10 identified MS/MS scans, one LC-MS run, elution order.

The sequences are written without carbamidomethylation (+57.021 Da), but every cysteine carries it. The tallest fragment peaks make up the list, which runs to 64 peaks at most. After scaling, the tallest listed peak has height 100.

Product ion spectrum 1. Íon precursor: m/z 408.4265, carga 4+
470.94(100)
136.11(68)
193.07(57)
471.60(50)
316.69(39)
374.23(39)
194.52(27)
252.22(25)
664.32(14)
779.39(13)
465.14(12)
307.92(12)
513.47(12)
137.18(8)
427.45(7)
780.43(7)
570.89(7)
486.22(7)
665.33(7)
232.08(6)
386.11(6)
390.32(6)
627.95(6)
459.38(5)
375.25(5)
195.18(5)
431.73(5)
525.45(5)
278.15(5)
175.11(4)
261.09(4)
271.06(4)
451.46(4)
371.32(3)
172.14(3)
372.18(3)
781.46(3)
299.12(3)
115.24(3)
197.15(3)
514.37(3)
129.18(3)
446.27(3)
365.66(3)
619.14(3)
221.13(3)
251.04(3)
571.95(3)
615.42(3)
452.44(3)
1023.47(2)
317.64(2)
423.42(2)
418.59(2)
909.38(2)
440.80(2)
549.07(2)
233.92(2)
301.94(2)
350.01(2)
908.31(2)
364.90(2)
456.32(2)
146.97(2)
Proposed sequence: GYGGRDYDDEDRGR - very strong
Modifications: none; Formula: C65H95N23O27; Matched intensity: 62%; Backbone bonds with an ion: 11 of 13; Source protein: Uncharacterized protein (BK022_08540, A0A1S1P1Z0); Precursor neutral mass: 1629.677 Da
Annotation: 175.11 (y1); 232.08 (y2); 194.52 (y3^2); 252.22 (y4^2); 316.69 (y5^2); 374.23 (y6^2); 431.73 (y7^2); 513.47 (y8^2); 570.89 (y9^2); 470.94 (y12^3); 221.13 (b2); 278.15 (b3); 465.14 (y12-H2O^3); 193.07 (a2); 136.11 (Imm-Y)

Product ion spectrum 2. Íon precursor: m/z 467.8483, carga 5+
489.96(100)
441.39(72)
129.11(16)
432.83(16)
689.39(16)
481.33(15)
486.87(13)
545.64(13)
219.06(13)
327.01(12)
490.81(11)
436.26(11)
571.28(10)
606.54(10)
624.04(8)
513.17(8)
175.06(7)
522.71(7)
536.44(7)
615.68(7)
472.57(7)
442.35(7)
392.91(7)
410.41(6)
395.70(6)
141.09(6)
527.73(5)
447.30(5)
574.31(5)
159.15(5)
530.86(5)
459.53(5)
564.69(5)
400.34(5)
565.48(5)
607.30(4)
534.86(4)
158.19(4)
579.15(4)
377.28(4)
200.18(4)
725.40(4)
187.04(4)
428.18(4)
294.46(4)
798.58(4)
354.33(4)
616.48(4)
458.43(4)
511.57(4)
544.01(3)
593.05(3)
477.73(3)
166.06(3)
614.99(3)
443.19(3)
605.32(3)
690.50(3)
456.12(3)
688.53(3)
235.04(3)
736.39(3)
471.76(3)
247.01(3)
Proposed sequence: ADAKTEREAVGTQPPGRPLGER - very strong
Modifications: none; Formula: C97H163N33O34; Matched intensity: 40%; Backbone bonds with an ion: 6 of 21; Source protein: Uncharacterized protein (BK022_25330, A0A1S1P0F8); Precursor neutral mass: 2334.205 Da
Annotation: 175.06 (y1); 571.28 (y5); 441.39 (y8^2); 489.96 (y9^2); 187.04 (b2); 486.87 (b9^2); 624.04 (y12-H2O^2); 606.54 (b12-H2O^2)

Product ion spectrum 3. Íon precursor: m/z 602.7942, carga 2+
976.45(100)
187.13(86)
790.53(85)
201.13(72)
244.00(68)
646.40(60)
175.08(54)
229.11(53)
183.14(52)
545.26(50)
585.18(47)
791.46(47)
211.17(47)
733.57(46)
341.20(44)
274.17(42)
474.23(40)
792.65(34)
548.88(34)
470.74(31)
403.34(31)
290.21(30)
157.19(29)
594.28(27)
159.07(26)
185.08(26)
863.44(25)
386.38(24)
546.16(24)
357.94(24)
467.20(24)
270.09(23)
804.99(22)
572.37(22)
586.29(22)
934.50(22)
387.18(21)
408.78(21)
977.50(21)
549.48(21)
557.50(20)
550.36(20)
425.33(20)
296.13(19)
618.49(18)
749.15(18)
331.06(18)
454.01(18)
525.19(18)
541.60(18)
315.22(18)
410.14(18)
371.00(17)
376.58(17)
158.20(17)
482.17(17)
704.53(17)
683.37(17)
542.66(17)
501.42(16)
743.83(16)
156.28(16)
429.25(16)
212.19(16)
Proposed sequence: EVGEGSTAALDR - very strong
Modifications: none; Formula: C48H81N15O21; Matched intensity: 39%; Backbone bonds with an ion: 9 of 11; Precursor neutral mass: 1203.574 Da
Annotation: 175.08 (y1); 290.21 (y2); 403.34 (y3); 474.23 (y4); 545.26 (y5); 646.40 (y6); 733.57 (y7); 790.53 (y8); 976.45 (y10); 229.11 (b2); 157.19 (y1-H2O); 211.17 (b2-H2O); 201.13 (a2); 546.16 (y5 M+1); 791.46 (y8 M+1); 977.50 (y10 M+1)

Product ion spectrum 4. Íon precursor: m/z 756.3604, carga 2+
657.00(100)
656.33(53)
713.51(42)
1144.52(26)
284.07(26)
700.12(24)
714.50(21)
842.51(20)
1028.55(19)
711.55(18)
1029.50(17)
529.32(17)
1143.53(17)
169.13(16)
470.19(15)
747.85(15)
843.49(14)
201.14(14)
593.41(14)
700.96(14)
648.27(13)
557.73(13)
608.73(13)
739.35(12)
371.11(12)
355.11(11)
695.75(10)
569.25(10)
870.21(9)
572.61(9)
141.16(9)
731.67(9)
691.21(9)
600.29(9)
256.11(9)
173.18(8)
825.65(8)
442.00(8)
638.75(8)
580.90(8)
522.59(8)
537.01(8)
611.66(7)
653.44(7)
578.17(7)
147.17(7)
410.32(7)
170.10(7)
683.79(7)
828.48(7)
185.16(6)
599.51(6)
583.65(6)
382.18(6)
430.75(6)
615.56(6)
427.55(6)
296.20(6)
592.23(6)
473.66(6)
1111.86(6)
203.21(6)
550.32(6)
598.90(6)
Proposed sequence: ISPADGEEPFNAHK - very strong
Modifications: none; Formula: C66H98N18O23; Matched intensity: 31%; Backbone bonds with an ion: 9 of 13; Source protein: Polyphosphate kinase (ppk, A0A1S1P539); Precursor neutral mass: 1510.706 Da
Annotation: 147.17 (y1); 284.07 (y2); 355.11 (y3); 713.51 (y6); 842.51 (y7); 1028.55 (y9); 1143.53 (y10); 656.33 (y12^2); 700.12 (y13^2); 201.14 (b2); 598.90 (y11-H2O^2); 173.18 (a2); 714.50 (y6 M+1)

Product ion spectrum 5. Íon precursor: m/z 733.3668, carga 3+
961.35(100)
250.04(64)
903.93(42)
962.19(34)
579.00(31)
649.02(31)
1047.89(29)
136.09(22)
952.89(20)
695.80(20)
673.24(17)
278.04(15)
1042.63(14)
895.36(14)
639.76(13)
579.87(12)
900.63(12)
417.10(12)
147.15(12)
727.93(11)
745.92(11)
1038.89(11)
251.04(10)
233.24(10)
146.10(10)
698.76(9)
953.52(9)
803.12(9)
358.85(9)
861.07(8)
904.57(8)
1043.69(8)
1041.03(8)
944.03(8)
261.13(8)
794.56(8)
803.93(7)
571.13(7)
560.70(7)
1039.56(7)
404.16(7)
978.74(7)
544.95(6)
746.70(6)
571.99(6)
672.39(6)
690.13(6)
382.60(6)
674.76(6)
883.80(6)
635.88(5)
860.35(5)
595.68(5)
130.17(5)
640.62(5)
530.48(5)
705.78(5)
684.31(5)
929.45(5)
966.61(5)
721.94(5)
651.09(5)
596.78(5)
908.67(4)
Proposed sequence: NYDSNNFSDLKQINKGNVK - very strong
Modifications: none; Formula: C94H148N28O33; Matched intensity: 40%; Backbone bonds with an ion: 9 of 18; Precursor neutral mass: 2197.079 Da
Annotation: 147.15 (y1); 417.10 (y4); 900.63 (y8); 672.39 (y12^2); 745.92 (y13^2); 803.12 (y14^2); 903.93 (y16^2); 961.35 (y17^2); 1042.63 (y18^2); 278.04 (b2); 130.17 (y1-NH3); 261.13 (b2-NH3); 250.04 (a2); 136.09 (Imm-Y)

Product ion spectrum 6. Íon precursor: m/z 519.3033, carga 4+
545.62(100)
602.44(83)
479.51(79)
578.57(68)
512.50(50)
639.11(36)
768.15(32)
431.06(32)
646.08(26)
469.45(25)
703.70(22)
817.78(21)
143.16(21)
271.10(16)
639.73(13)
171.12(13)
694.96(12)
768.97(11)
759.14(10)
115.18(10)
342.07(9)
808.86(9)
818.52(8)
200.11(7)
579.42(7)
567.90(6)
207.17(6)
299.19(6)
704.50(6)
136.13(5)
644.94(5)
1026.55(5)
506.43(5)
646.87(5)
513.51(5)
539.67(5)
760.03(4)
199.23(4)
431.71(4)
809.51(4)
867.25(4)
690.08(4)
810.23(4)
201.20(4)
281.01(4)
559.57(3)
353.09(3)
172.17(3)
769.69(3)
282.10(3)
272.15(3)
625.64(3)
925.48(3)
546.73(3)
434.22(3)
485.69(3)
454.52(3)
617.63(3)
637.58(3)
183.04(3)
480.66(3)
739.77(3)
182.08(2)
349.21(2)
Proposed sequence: AAQAVVEDGVARPILVGRPR - very strong
Modifications: none; Formula: C90H156N30O26; Matched intensity: 63%; Backbone bonds with an ion: 9 of 19; Precursor neutral mass: 2073.184 Da
Annotation: 567.90 (y10^2); 617.63 (y11^2); 646.08 (y12^2); 431.06 (y12^3); 703.70 (y13^2); 469.45 (y13^3); 768.15 (y14^2); 512.50 (y14^3); 817.78 (y15^2); 545.62 (y15^3); 867.25 (y16^2); 578.57 (y16^3); 602.44 (y17^3); 143.16 (b2); 271.10 (b3); 342.07 (b4); 759.14 (y14-H2O^2); 115.18 (a2); 808.86 (y15-H2O^2 or y15-NH3^2)

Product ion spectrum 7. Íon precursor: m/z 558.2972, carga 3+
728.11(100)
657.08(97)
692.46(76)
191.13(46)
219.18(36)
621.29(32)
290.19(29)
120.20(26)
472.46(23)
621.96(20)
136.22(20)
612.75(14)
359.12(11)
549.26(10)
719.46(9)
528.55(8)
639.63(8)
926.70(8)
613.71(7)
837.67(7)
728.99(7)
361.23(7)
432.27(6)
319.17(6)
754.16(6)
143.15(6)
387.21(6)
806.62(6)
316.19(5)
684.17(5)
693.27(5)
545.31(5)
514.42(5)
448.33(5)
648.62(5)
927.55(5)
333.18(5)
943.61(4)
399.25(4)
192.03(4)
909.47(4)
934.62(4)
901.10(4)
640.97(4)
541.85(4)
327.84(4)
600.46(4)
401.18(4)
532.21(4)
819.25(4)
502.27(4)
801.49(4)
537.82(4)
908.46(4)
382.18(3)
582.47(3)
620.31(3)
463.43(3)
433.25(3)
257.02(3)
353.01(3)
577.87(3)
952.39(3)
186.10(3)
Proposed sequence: AFAAAQGLPEGDRLTR - very strong
Modifications: none; Formula: C72H117N23O23; Matched intensity: 66%; Backbone bonds with an ion: 8 of 15; Precursor neutral mass: 1671.870 Da
Annotation: 545.31 (y4); 359.12 (y6^2); 943.61 (y8); 472.46 (y8^2); 621.29 (y11^2); 657.08 (y12^2); 692.46 (y13^2); 728.11 (y14^2); 801.49 (y15^2); 219.18 (b2); 290.19 (b3); 361.23 (b4); 432.27 (b5); 191.13 (a2); 612.75 (y11-H2O^2 or y11-NH3^2); 120.20 (Imm-F)

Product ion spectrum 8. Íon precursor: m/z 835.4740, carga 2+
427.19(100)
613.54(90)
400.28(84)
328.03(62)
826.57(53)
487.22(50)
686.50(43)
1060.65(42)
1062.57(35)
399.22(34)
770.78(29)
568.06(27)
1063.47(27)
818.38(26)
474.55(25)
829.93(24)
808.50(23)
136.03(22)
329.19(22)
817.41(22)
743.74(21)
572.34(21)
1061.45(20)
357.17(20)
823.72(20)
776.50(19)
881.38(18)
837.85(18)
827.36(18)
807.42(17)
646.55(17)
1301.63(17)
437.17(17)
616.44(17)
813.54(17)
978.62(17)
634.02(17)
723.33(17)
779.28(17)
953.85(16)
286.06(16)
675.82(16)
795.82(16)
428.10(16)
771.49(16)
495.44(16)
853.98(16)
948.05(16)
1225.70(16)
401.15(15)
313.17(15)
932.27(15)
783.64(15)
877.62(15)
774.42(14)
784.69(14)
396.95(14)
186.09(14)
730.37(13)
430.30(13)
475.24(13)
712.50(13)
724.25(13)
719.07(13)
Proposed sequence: LAIAQINEMGGVLGRK - strong
Modifications: none; Formula: C72H128N22O21S; Matched intensity: 15%; Backbone bonds with an ion: 7 of 15; Precursor neutral mass: 1668.933 Da
Annotation: 572.34 (y5); 686.50 (y7); 817.41 (y8); 1060.65 (y10); 1301.63 (y12); 743.74 (y14^2); 779.28 (y15^2); 826.57 (p-H2O^2)

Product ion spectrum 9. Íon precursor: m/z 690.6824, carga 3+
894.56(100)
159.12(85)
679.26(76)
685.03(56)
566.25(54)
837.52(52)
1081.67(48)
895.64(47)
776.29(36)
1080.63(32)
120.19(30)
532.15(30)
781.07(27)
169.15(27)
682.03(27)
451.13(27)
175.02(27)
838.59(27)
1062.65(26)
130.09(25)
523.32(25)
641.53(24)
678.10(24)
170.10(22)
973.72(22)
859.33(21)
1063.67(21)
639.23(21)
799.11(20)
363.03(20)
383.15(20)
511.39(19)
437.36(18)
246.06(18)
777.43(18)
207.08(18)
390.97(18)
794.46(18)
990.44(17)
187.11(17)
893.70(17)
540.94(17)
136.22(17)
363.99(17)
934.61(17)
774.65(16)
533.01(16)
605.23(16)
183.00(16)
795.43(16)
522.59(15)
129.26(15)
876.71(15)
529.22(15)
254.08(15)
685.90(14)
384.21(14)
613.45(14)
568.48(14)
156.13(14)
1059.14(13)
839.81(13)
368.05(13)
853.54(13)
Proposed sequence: VGAYASSGTPVWGGTIDYLR - strong
Modifications: none; Formula: C94H140N24O29; Matched intensity: 47%; Backbone bonds with an ion: 8 of 19; Precursor neutral mass: 2069.025 Da
Annotation: 175.02 (y1); 451.13 (y3); 566.25 (y4); 679.26 (y5); 837.52 (y7); 894.56 (y8); 1080.63 (y9); 540.94 (y9^2); 639.23 (y11^2); 794.46 (b9); 990.44 (b11); 776.29 (b9-H2O); 437.36 (b10-H2O^2); 390.97 (b4 or y6^2); 685.03 (p-H2O^3); 136.22 (Imm-Y); 159.12 (Imm-W); 777.43 (b9-H2O M+1); 838.59 (y7 M+1); 895.64 (y8 M+1)

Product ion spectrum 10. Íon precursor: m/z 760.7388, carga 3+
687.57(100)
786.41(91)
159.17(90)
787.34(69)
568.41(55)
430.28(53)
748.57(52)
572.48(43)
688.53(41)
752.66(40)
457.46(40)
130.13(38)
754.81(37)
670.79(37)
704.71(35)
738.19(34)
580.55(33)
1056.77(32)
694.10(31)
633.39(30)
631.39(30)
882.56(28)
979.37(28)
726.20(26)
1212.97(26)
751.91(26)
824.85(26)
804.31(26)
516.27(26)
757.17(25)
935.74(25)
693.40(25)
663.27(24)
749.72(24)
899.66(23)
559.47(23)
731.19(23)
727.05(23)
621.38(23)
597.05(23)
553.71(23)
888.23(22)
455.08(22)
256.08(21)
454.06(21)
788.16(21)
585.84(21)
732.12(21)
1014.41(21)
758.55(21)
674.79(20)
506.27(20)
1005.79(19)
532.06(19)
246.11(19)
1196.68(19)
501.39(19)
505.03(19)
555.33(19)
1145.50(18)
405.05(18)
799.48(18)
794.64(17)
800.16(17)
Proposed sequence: VDAPAVQLTNADWLVDAAAIAR - very strong
Modifications: none; Formula: C101H162N28O32; Matched intensity: 32%; Backbone bonds with an ion: 9 of 21; Precursor neutral mass: 2279.195 Da
Annotation: 246.11 (y2); 430.28 (y4); 501.39 (y5); 572.48 (y6); 687.57 (y7); 786.41 (y8); 899.66 (y9); 693.40 (y13^2); 794.64 (b8); 555.33 (y6-NH3); 882.56 (y9-NH3); 532.06 (b11-H2O^2); 754.81 (p-H2O^3); 159.17 (Imm-W); 688.53 (y7 M+1)

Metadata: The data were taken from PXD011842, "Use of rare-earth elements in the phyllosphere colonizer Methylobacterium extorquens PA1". The specimen is from Methylorubrum extorquens PA1. Experimental condition: strain: PA1; material: bacterial cells; setting: in planta (Arabidopsis thaliana phyllosphere). Proteins were subjected to digestion with trypsin. Fragmentation was carried out by HCD, with Orbitrap Fusion as the instrument. Fragment tolerance: 0.5 m/z.